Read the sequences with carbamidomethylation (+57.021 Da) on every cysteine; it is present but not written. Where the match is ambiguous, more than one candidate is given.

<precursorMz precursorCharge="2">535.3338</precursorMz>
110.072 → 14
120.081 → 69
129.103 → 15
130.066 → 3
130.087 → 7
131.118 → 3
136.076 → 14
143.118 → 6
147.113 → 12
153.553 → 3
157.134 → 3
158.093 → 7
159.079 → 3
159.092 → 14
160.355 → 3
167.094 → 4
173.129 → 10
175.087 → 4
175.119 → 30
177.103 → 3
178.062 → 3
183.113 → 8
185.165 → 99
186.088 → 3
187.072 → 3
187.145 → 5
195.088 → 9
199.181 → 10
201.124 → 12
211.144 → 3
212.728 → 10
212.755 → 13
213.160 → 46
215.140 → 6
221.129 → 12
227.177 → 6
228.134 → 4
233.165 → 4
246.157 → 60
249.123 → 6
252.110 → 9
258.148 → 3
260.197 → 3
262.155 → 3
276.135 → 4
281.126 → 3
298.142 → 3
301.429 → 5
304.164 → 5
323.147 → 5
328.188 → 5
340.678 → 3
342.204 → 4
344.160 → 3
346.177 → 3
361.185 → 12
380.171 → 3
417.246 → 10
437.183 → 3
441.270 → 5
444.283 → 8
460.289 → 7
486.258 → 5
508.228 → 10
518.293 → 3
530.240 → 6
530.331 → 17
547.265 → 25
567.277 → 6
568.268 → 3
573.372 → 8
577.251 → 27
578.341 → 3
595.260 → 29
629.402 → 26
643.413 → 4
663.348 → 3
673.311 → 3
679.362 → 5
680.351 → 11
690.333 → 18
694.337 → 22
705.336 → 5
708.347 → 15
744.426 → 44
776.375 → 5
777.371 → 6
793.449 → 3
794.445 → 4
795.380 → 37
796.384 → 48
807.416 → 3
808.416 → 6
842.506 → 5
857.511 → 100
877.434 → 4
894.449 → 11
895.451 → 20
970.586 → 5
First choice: VILDVLIER
Confidence: 99%
Calculated mass: 1068.6543 Da; Bonds covered: 7 of 8; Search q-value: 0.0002; Species: Danio rerio; Order not fixed by the main ion series: V1-I2
Peak annotations: 857.511 = y7, 185.165 = a2, 213.160 = b2, 744.426 = y6, 175.119 = y1, 629.402 = y5, 530.331 = y4, 417.246 = y3, 158.093 = y1-NH3, 328.188 = int(LDV), 441.270 = b4, 304.164 = y2, 342.204 = int(ILD)
Probably mixed in: GHGAGGASIVTFWDAR, charge 3, m/z 534.60; its peaks: 195.088 = b2, 246.157 = y2, 252.110 = b3, 323.147 = b4, 361.185 = y3, 380.171 = b5, 508.228 = b7, 547.265 = y4, 595.260 = b8, 694.337 = y5, 708.347 = b9, 795.380 = y6, 807.416 = b10, 894.449 = y7

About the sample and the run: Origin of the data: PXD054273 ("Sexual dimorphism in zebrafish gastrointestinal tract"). The sample derives from Danio rerio. The sample: material: gastrointestinal tract. Protein cleavage by trypsin. MS2 spectra: HCD, acquired on Q Exactive HF.